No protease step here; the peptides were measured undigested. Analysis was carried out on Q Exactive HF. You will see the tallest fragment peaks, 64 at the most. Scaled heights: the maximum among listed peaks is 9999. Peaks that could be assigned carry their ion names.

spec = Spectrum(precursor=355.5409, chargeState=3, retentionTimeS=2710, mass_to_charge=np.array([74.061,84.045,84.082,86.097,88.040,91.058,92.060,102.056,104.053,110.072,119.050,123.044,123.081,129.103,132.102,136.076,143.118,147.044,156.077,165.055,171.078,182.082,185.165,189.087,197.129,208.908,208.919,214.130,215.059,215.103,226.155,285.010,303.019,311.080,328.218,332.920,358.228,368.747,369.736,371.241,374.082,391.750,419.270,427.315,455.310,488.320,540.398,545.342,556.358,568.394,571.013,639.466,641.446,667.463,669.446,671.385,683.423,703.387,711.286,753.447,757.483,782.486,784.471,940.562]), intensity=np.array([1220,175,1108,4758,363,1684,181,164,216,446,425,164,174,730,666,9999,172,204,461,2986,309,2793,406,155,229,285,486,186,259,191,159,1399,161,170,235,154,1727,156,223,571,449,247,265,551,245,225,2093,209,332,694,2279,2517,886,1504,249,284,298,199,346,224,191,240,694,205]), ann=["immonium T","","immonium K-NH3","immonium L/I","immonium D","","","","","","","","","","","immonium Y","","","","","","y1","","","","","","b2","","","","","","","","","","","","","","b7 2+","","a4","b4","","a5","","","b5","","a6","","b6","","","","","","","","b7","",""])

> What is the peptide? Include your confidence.
GRKIIVDTY
Reliability: 99%

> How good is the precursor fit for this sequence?
The calculated m/z equals 355.5415; accordingly, the error equals -1.6 ppm.

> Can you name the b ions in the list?
b2, b4, b5, b6 and b7.

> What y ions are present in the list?
y1.